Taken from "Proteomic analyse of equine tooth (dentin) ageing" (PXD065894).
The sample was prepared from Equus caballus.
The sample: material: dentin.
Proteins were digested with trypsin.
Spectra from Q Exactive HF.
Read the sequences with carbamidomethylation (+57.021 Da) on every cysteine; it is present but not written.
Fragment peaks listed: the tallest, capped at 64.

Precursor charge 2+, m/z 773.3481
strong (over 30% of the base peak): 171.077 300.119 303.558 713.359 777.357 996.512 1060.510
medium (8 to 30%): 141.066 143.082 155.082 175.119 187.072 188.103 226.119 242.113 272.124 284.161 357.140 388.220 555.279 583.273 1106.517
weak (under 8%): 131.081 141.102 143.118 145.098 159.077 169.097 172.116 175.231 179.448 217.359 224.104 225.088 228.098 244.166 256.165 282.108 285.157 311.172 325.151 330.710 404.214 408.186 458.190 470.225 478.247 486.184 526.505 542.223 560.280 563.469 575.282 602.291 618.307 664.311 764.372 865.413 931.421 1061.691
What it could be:
- GEP(ox)GEP(ox)GLP(ox)GEVGM(ox)R (confidence 75%)
- other (confidence 25%)
Ion assignments:
* 159.077 = a2
* 175.119 = y1
* 187.072 = b2
* 272.124 = a3
* 282.108 = b3-18
* 284.161 = internal P(ox)GL
* 300.119 = b3
* 357.140 = b4
* 458.190 = a5
* 478.247 = y4
* 486.184 = b5
* 583.273 = internal P(ox)GEP(ox)GL
* 664.311 = y6
* 713.359 = y7-64
* 777.357 = y7
* 996.512 = y10-64
* 1060.510 = y10